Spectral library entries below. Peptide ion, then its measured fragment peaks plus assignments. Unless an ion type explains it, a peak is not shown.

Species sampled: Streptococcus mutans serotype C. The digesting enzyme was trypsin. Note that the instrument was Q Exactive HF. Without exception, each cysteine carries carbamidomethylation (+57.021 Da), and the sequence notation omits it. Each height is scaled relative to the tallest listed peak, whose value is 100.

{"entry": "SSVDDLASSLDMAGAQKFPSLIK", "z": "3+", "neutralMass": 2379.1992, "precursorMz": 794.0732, "mass": [175.071,256.129,316.151,330.129,344.145,415.178,486.183,557.365,645.866,704.432,759.927,846.953,882.462,912.410,1031.611,1054.047,1088.637,1159.695,1290.715,1405.729], "i": [53,55,19,26,29,17,24,100,17,27,20,30,61,21,20,21,56,98,21,66], "ann": ["b2","b3-H2O","internal SLD","internal VDD","internal DDL","internal DDLA","b5-H2O","y5","y12²⁺","y6","y14²⁺","y16²⁺","y17²⁺","b18²⁺","y9","y20²⁺","y10","y11","y12","y13"]}
Conf.: 99%

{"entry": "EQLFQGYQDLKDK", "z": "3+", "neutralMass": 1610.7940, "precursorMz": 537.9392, "mass": [120.081,129.102,130.086,136.076,147.112,186.088,240.097,258.109,262.139,276.133,349.150,353.181,390.231,483.750,503.315,618.343,729.378,746.395,966.484,1077.506], "i": [100,51,7,77,9,5,45,10,21,6,5,21,20,8,10,21,20,17,47,6], "ann": ["immonium F","y1-H2O","y1-NH3","immonium Y","y1","internal QG","b2-H2O","b2","y2","internal FQ","internal QGY","b3-H2O","y3","y8²⁺","y4","y5","y6-NH3","y6","y8","y9-NH3"]}
Conf.: 99%

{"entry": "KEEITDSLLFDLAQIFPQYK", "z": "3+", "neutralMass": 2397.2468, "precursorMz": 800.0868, "mass": [197.128,200.103,201.123,215.139,226.118,261.157,263.103,310.176,313.185,376.187,387.185,389.184,500.271,535.286,682.356,716.340,785.361,795.440,803.381,898.438,916.458,923.495,994.531,1029.535,1291.639], "i": [5,9,16,5,25,5,9,25,9,6,5,7,8,100,38,6,8,18,20,15,42,6,17,28,31], "ann": ["internal IT-H2O","internal AQ","internal SL","internal IT","internal PQ","internal LF","internal FD","y2","internal LAQ","internal LFD","b3","internal PQY","b4","y4","y5","b6","b7-H2O","y6","b7","b8-H2O","b8","y7","y8","b9","b11"]}
Conf.: 99%

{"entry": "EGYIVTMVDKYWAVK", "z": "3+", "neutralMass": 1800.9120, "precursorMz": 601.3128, "mass": [129.102,130.086,136.076,147.113,159.092,169.060,173.128,183.113,185.164,201.123,205.100,213.159,233.095,246.181,249.159,277.154,317.219,445.206,503.294,570.299,620.822,666.361,670.355,794.450,909.480,1008.552,1139.594,1240.631], "i": [21,16,100,23,7,12,9,8,14,9,18,8,14,8,21,4,7,4,9,7,17,13,13,9,31,25,12,9], "ann": ["y1-H2O","y1-NH3","immonium Y","y1","immonium W","b2-H2O","internal VT-CO","internal VT-H2O","internal IV-CO","internal VT","internal TM-CO","internal IV","internal TM","y2","internal YI-CO","internal YI","y3","b4-H2O","y4","y9²⁺","y10²⁺","y5","y11²⁺","y6","y7","y8","y9","y10"]}
Conf.: 99%